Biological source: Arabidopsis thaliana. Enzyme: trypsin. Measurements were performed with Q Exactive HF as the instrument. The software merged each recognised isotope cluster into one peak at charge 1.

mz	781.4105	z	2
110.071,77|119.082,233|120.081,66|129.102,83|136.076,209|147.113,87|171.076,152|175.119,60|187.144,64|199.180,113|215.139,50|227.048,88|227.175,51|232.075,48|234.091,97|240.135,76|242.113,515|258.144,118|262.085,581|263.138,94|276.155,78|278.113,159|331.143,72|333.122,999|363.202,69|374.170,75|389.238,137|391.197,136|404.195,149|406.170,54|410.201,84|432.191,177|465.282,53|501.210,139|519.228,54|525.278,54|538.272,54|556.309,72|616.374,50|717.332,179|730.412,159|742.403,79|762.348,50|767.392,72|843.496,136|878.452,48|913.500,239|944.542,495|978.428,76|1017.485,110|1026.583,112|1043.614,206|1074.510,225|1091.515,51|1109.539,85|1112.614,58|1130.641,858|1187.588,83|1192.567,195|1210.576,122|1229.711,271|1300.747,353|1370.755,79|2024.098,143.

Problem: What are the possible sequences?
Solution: TC(cam)AVSVTLNNIIEK
Certainty: fairly confident, 90%
Other contenders: -

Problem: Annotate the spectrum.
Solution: 129.102 (y1-H2O); 147.113 (y1); 187.144 (internal TL-CO); 199.180 (internal II-CO); 215.139 (internal TL); 227.175 (internal II); 232.075 (internal C(cam)A); 234.091 (a2); 258.144 (y2-H2O); 262.085 (b2); 276.155 (y2); 331.143 (internal C(cam)AV); 333.122 (b3); 389.238 (y3); 404.195 (a4); 432.191 (b4); 501.210 (b5-H2O); 519.228 (b5); 616.374 (y5); 730.412 (y6); 843.496 (y7); 944.542 (y8); 1026.583 (y9-NH3); 1043.614 (y9); 1130.641 (y10); 1229.711 (y11); 1300.747 (y12)

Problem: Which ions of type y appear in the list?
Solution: y1, y2, y3, y5, y6, y7, y8, y9, y10, y11 and y12.